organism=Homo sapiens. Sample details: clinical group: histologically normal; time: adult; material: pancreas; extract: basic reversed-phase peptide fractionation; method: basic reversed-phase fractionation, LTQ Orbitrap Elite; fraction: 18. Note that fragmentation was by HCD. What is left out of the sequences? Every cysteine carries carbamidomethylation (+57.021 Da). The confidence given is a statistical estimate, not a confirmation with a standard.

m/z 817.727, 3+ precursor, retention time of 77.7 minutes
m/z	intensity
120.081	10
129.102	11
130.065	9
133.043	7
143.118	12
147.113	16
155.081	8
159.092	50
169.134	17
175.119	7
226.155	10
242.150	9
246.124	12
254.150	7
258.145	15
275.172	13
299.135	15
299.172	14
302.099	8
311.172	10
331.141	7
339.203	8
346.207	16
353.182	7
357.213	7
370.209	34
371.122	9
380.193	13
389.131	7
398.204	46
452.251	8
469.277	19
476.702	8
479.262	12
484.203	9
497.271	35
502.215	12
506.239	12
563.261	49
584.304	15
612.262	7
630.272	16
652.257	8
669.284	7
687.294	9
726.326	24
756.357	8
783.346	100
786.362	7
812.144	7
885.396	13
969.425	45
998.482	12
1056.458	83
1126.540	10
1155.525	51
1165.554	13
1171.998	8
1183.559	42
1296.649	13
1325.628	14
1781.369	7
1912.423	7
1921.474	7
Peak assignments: y1 +K = 147.113 | y2 +Q = 275.172 | y3 +A = 346.207 | y4 +C = 506.239 | y5 +G = 563.261 | y6 +Y = 726.326 | y7 +G = 783.346 | y8 +W = 969.425 | y9 +S = 1056.458 | y10 +V = 1155.525 | y12 +GI = 1325.628 | b4 = 299.135 | b5 +V = 398.204 | b6 +V = 497.271 | b7 +S = 584.304 | b9 +N[Deamidated]G = 756.357 | b10 +E = 885.396 | b11 +L = 998.482 | b12 +Q = 1126.540 | b13 +G = 1183.559 | b14 +I = 1296.649 | y1-H2O = 129.102 | y2-NH3 = 258.145 | y8-NH3^2+ = 476.702 | b5-H2O = 380.193 | b6-H2O = 479.262 | b13-H2O = 1165.554 | a5 = 370.209 | a6 = 469.277 | internal-GP = 155.081 | internal-LQ = 242.150 | internal-GPV = 254.150 | internal-LQG = 299.172 | internal-N[Deamidated]GE = 302.099 | internal-GGPV = 311.172 | internal-SWG = 331.141 | internal-GIVS = 357.213 | internal-SN[Deamidated]GE = 389.131 | C(cam) immonium = 133.043 | W immonium = 159.092
First choice: SGGPVVSN[Deamidated]GELQGIVSWGYGCAQK
Conf.: almost certain
Chemical formula: C106H163N29O36S
Calculated mass: 2450.1536 Da
Matched intensity: 80%
Taxon: Homo sapiens